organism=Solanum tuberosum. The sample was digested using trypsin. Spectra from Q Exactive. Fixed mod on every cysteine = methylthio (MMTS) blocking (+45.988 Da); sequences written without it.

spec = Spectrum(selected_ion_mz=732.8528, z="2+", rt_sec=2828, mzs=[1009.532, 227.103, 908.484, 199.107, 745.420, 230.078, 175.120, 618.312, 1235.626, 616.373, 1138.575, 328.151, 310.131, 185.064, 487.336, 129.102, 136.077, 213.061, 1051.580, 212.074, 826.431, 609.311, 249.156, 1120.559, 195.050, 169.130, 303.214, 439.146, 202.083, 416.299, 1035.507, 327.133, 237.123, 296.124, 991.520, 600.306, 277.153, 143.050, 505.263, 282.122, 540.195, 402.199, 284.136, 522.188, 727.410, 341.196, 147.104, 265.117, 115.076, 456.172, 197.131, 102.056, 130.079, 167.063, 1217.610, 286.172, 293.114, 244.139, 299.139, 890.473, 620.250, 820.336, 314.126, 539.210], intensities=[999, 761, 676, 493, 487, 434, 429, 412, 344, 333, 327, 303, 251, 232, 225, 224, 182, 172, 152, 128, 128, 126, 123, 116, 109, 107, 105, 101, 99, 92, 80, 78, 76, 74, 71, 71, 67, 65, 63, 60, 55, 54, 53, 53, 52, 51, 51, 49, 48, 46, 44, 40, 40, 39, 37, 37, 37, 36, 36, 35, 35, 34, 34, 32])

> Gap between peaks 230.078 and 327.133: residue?
Difference 97.055, in line with proline (P) (residue mass 97.053).

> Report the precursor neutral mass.
Neutral mass: 1463.691 Da; formula: (m/z − 1.00728) × 2.

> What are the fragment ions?
1009.532 -> y8 | 227.103 -> int. PE | 908.484 -> y7 | 199.107 -> int. PE-CO | 745.420 -> y6 | 230.078 -> b2 | 175.120 -> y1 | 618.312 -> y10++ | 1235.626 -> y10 | 616.373 -> y5 | 1138.575 -> y9 | 328.151 -> int. PET | 487.336 -> y4 | 136.077 -> immonium Y | 609.311 -> y10-H2O++ | 1120.559 -> y9-H2O | 303.214 -> y2 | 439.146 -> b4-NH3 | 202.083 -> a2 | 416.299 -> y3 | 327.133 -> b3 | 237.123 -> int. TY-CO | 991.520 -> y8-H2O | 540.195 -> b5-NH3 | 727.410 -> y6-H2O | 265.117 -> int. TY | 456.172 -> b4 | 102.056 -> immonium E | 1217.610 -> y10-H2O | 293.114 -> int. YE | 890.473 -> y7-H2O | 539.210 -> b5-H2O

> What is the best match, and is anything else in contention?
DNPETYEEALKR
Estimated probability: 0.99

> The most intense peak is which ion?
m/z 1009.532 is due to y8, that is, the last 8 residues (TYEEALKR), charge 1+.

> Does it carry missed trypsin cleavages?
It contains 1, located after K11.

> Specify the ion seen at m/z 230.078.
For m/z 230.078, the assignment is b2: the first 2 residues (DN), charge 1+.